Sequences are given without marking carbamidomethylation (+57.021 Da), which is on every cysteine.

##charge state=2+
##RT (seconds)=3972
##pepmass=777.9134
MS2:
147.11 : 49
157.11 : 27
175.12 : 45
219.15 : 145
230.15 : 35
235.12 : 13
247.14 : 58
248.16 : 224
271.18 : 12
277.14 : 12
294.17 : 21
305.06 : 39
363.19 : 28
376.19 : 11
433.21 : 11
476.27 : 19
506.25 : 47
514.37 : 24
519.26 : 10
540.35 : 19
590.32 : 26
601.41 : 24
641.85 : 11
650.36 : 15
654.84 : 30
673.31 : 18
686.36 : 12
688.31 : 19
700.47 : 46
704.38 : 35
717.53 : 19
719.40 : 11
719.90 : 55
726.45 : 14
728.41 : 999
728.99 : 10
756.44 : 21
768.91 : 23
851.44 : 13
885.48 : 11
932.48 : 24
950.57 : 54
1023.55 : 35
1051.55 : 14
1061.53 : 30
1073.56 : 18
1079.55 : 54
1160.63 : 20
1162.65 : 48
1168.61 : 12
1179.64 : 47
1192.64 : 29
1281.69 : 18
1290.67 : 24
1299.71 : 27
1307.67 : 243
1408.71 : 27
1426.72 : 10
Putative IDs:
  FVEGVYRVELDTK | 0.99
Modified residues: none; Monoisotopic mass: 1553.8090 Da; Matched intensity: 39%; Bonds covered: 9 of 12; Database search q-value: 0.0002; Protein: Transthyretin (Ttr, P07309); Protein positions: 84-96; Organism: Mus musculus; Precursor neutral mass: 1553.812 Da
Explained peaks: 147.11 y1; 219.15 a2; 230.15 y2-H2O; 247.14 b2; 248.16 y2; 363.19 y3; 376.19 b3; 433.21 b4; 476.27 y4; 590.32 y10(2+); 654.84 y11(2+); 704.38 y6; 768.91 parent-H2O(2+); 851.44 b7; 1023.55 y8; 1079.55 b9; 1179.64 y10; 1192.64 b10; 1290.67 y11-H2O; 1307.67 b11; 1408.71 b12

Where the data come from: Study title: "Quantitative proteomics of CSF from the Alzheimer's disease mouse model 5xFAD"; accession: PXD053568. Sample organism: Mus musculus. The study tests how amyloid pathology in the 5xFAD Alzheimer's disease mouse model changes the cerebrospinal fluid proteome, using an improved CSF collection method. CSF from 7-month-old 5xFAD mice and wild-type littermates (n = 5 each) was analysed by label-free LC-MS/MS with both data-dependent and data-independent acquisition. Sample details: material: cerebrospinal fluid. The digest was prepared with trypsin. The spectra come from Q Exactive HF, and fragmentation was by HCD.